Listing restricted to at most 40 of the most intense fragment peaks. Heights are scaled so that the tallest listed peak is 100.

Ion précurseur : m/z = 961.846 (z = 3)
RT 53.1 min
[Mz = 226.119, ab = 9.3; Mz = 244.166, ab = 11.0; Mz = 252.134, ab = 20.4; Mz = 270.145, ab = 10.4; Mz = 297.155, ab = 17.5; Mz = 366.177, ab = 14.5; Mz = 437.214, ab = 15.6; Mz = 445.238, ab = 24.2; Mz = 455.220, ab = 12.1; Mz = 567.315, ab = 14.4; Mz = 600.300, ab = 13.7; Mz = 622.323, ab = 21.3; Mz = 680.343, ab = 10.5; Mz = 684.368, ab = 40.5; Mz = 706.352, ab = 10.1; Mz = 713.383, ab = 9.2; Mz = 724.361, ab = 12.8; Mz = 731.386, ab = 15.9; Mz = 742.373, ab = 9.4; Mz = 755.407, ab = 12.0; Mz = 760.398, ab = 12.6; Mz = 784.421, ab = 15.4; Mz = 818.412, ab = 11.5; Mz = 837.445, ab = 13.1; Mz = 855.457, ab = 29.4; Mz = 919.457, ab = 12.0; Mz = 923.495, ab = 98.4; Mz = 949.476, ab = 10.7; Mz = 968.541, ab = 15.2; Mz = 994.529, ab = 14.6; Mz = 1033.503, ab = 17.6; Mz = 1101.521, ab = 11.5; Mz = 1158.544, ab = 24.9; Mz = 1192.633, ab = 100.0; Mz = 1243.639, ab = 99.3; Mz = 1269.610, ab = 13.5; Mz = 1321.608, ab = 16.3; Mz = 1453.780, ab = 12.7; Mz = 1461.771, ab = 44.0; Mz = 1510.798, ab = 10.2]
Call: AQTDAILAALPAGASAPTAPTAPAAPSGGAAPK (0.90)
PTMs: none; Intensity explained: 55%; Bonds covered: 12 of 32; Precursor neutral mass: 2882.516 Da; Order not fixed by the main ion series: A1-I6, P11-A16, P17-A19, P20-T21, P23-A24, P26-A31, P32-K33
Matched peaks: int(PAG) at 226.119, y2 at 244.166, int(APT-18) at 252.134, int(APT) at 270.145, int(PAGA) at 297.155, b6 at 600.300, y8 at 684.368, b7 at 713.383, y17^2 at 731.386, y9 at 755.407, b8 at 784.421, b9-18 at 837.445, b9 at 855.457, y11 at 923.495, b10 at 968.541, y12 at 994.529, y14 at 1192.633, y17 at 1461.771
Another precursor seems to contribute: IALDGPLPLNTSGGQLSGGR [z=2] - b6 at 567.315, y9 at 818.412, y10 at 919.457, y11 at 1033.503, y13 at 1243.639, y15 at 1453.780, y16 at 1510.798

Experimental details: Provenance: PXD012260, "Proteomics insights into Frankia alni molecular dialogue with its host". Sample source (organism): Frankia alni ACN14a. Sample conditions: strain: ACN14a. The proteins underwent trypsin digestion. Mass spectrometer: Q Exactive.